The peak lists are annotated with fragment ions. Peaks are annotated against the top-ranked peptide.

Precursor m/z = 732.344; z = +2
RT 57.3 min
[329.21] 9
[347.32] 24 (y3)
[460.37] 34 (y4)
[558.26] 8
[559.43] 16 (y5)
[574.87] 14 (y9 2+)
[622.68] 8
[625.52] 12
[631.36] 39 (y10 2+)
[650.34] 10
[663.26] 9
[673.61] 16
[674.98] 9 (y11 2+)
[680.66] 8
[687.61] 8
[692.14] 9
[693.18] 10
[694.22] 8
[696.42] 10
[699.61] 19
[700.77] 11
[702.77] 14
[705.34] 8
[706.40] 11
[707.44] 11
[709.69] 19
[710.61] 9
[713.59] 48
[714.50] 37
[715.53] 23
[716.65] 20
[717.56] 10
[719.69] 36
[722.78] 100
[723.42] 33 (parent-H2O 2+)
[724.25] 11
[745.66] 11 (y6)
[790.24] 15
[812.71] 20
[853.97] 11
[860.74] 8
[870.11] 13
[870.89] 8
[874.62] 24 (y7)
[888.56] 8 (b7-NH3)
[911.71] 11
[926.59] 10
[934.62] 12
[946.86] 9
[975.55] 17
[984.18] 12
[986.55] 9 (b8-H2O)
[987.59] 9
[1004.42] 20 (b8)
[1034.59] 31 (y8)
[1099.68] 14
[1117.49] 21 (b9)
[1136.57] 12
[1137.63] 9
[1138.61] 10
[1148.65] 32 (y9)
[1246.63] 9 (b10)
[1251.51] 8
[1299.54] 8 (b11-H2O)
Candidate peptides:
  DSLNC(+57.02)EWVIEAK	very strong
Monoisotopic mass: 1462.6762 Da | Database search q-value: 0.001 | Protein's organism: Mus musculus | Order not shown by the fragments: A11-K12

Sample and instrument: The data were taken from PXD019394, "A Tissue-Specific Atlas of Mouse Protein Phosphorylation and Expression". Taxonomy: Mus musculus. Protein cleavage by trypsin. Fragmentation was carried out by CID, with LTQ Orbitrap as the instrument. Low-resolution MS/MS; allow 0.5 m/z on fragment masses.